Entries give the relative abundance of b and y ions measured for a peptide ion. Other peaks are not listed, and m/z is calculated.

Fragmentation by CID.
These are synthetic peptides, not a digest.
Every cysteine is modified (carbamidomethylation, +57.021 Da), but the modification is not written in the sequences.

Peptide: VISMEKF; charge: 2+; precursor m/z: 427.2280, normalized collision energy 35
166.086	4	y1
213.160	26	b2
294.181	2	y2
300.192	5	b3
321.152	1	y5(2+)
344.689	1	b6(2+)
377.694	3	y6(2+)
431.232	1	b4
554.264	7	y4
560.275	2	b5
641.296	100	y5
688.370	6	b6
754.380	4	y6

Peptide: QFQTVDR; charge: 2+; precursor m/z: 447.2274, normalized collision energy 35
175.119	13	y1
276.134	12	b2
290.146	100	y2
309.664	13	y5(2+)
383.198	3	y6(2+)
389.214	45	y3
404.193	5	b3
490.262	98	y4
505.241	1	b4
604.309	1	b5
618.321	29	y5
719.336	3	b6
765.389	2	y6

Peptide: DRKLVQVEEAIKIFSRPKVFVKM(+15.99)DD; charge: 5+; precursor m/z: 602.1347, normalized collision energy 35
247.485	2	b6(3+)
249.072	2	y2
257.161	1	b4(2+)
262.605	1	y4(2+)
272.135	2	b2
280.508	1	b7(3+)
306.695	3	b5(2+)
312.139	2	y5(2+)
323.522	1	b8(3+)
333.172	1	y8(3+)
370.724	2	b6(2+)
385.673	1	y6(2+)
390.216	1	b10(3+)
396.107	3	y3
400.230	4	b3
417.557	1	y10(3+)
420.259	5	b7(2+)
435.207	2	y7(2+)
446.568	1	y11(3+)
470.609	3	b12(3+)
484.780	3	b8(2+)
495.590	2	y12(3+)
499.255	4	y8(2+)
513.314	8	b4
524.202	6	y4
547.781	4	y9(2+)
549.301	12	b9(2+)
557.326	6	b14(3+)
575.983	100	y14(3+)
584.820	13	b10(2+)
586.337	26	b15(3+)
612.383	8	b5
613.678	4	y15(3+)
623.271	4	y5
637.357	15	y16(3+)
638.370	11	b16(3+)
641.362	20	b11(2+)
669.348	6	y11(2+)
680.371	11	y17(3+)
705.409	17	b12(2+)
713.420	12	b18(3+)
723.385	17	y18(3+)
740.441	7	b6
742.882	47	y12(2+)
746.442	3	b19(3+)
761.951	1	b13(2+)
770.339	5	y6
795.465	4	b20(3+)
799.424	51	y13(2+)
828.488	14	b21(3+)
835.485	3	b14(2+)
839.510	3	b7
863.471	10	y14(2+)
869.407	2	y7
871.186	4	b22(3+)
912.510	1	y23(3+)
920.013	1	y15(2+)
920.198	1	b23(3+)
955.532	1	y16(2+)
958.541	2	b24(3+)
964.544	1	y24(3+)
968.552	5	b8
997.502	1	y8
1005.578	1	b17(2+)
1020.053	1	y17(2+)
1069.626	1	b18(2+)
1094.555	1	y9
1097.595	1	b9
1119.160	1	b19(2+)
1134.109	1	y19(2+)
1168.632	2	b10
1242.229	1	b21(2+)
1247.672	1	y21(2+)
1281.716	2	b11
1337.688	1	y11
1522.895	1	b13

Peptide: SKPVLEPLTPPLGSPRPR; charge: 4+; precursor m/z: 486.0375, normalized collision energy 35
136.589	1	y2(2+)
143.429	1	y3(3+)
157.097	1	b3(2+)
175.119	1	y1
175.780	1	y4(3+)
204.791	1	y5(3+)
216.134	5	b2
261.493	1	y7(3+)
263.166	1	y4(2+)
263.173	1	b5(2+)
272.172	1	y2
293.843	1	y8(3+)
306.682	1	y5(2+)
313.187	1	b3
326.194	15	y9(3+)
327.695	11	b6(2+)
335.193	1	y6(2+)
359.877	10	y10(3+)
376.221	4	b7(2+)
391.735	1	y7(2+)
397.572	1	y11(3+)
412.255	2	b4
429.923	100	y12(3+)
432.763	10	b8(2+)
440.262	11	y8(2+)
488.788	1	y9(2+)
510.631	1	y14(3+)
525.326	3	y4
525.340	3	b5
539.312	22	y10(2+)
543.654	1	y15(3+)
557.326	1	b16(3+)
576.005	6	y16(3+)
580.340	1	b11(2+)
595.854	3	y11(2+)
612.358	1	y5
618.703	2	y17(3+)
644.380	26	y12(2+)
654.382	24	b6
665.392	1	b13(2+)
669.379	1	y6
751.435	1	b7
757.435	1	b15(2+)
765.444	1	y14(2+)
782.463	1	y7
835.485	1	b16(2+)
863.504	1	y16(2+)
864.519	2	b8
879.516	1	y8
965.567	2	b9
976.569	1	y9
1062.619	1	b10

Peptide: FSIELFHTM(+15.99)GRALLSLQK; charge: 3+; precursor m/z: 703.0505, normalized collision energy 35
235.108	5	b2
238.147	1	y4(2+)
275.171	2	y2
294.689	2	y5(2+)
348.192	3	b3
351.231	1	y6(2+)
388.255	3	y3
437.727	1	b7(2+)
475.287	8	y4
477.234	8	b4
488.250	3	b8(2+)
493.311	8	y9(2+)
561.768	2	b9(2+)
566.829	29	y10(2+)
588.372	10	y5
590.279	15	b10(2+)
590.318	15	b5
617.353	38	y11(2+)
668.329	25	b11(2+)
685.882	74	y12(2+)
737.387	13	b6
759.417	85	y13(2+)
760.390	16	b13(2+)
772.493	11	y7
815.958	68	y14(2+)
816.932	23	b14(2+)
860.448	13	b15(2+)
874.446	18	b7
880.480	100	y15(2+)
916.990	11	b16(2+)
928.594	9	y8
937.022	49	y16(2+)
975.493	4	b8
980.538	31	y17(2+)
981.019	31	b17(2+)
985.615	5	y9
1122.529	2	b9
1132.651	1	y10
1179.550	1	b10
1233.698	1	y11
1335.651	1	b11
1370.757	1	y12
1519.773	1	b13

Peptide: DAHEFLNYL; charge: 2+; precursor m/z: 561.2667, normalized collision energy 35
187.071	1	b2
227.090	1	b4(2+)
295.165	25	y2
324.130	1	b3
357.166	1	b6(2+)
409.208	7	y3
414.188	2	b7(2+)
453.173	1	b4
468.235	1	y7(2+)
495.719	100	b8(2+)
503.753	1	y8(2+)
522.292	4	y4
600.241	6	b5
669.361	1	y5
713.325	19	b6
798.403	1	y6
827.368	42	b7
935.462	1	y7
990.432	28	b8
1006.499	1	y8

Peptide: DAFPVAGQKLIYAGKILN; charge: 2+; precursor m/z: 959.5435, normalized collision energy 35
334.140	6	b3
359.229	2	y3
431.193	9	b4
457.740	1	b9(2+)
487.324	6	y4
502.811	4	y9(2+)
514.282	2	b10(2+)
530.261	9	b5
544.345	24	y5
566.858	1	y10(2+)
570.824	1	b11(2+)
601.298	26	b6
615.382	23	y6
658.320	5	b7
659.398	3	y12(2+)
687.874	12	b13(2+)
694.917	11	y13(2+)
716.385	5	b14(2+)
778.446	56	y7
780.433	13	b15(2+)
786.378	19	b8
792.977	76	y15(2+)
836.975	99	b16(2+)
866.511	18	y16(2+)
891.530	19	y8
914.473	7	b9
1004.614	18	y9
1027.557	35	b10
1132.709	16	y10
1140.641	100	b11
1260.767	7	y11
1303.704	40	b12
1317.789	34	y12
1374.742	41	b13
1388.826	19	y13
1431.763	19	b14
1487.894	5	y14
1559.858	12	b15
1584.947	14	y15
1672.942	2	b16
1732.016	1	y16
1786.026	1	b17

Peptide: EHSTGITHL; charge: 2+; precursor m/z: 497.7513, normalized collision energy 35
228.098	1	b4(2+)
242.150	1	y4(2+)
267.109	40	b2
269.161	15	y2
354.141	9	b3
364.701	1	y7(2+)
370.208	23	y3
432.204	46	b8(2+)
433.230	21	y8(2+)
455.188	3	b4
483.293	6	y4
512.210	1	b5
540.314	24	y5
625.294	8	b6
641.362	25	y6
726.342	6	b7
728.394	100	y7
863.401	1	b8
865.453	1	y8

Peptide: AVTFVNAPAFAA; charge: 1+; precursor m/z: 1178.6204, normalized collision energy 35
379.198	1	y4
419.229	1	b4
476.250	22	y5
518.297	2	b5
547.287	9	y6
632.340	3	b6
661.330	11	y7
703.377	47	b7
760.399	4	y8
800.430	2	b8
871.467	11	b9
907.467	7	y9
1008.515	6	y10
1018.536	64	b10
1089.573	100	b11
1107.583	4	y11

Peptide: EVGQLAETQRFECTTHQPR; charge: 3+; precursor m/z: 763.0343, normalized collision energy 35
229.118	1	b2
269.148	1	y4(2+)
272.172	6	y2
286.140	2	b3
319.672	1	y5(2+)
370.196	2	y6(2+)
400.230	5	y3
414.198	3	b4
450.211	5	y7(2+)
527.282	3	b5
537.289	8	y4
556.788	1	b10(2+)
588.267	3	y9(2+)
598.320	6	b6
630.323	4	b11(2+)
638.337	7	y5
666.317	10	y10(2+)
694.844	3	b12(2+)
727.362	31	b7
730.347	11	y11(2+)
739.385	11	y6
774.859	1	b13(2+)
780.870	30	y12(2+)
828.410	2	b8
875.907	3	b15(2+)
880.910	100	y14(2+)
899.415	12	y7
937.452	57	y15(2+)
944.436	6	b16(2+)
956.468	4	b9
1008.466	10	b17(2+)
1028.458	4	y8
1056.992	5	b18(2+)
1112.569	1	b10
1175.526	3	y9
1331.627	1	y10
1388.680	1	b12
1548.711	1	b13
1560.734	1	y12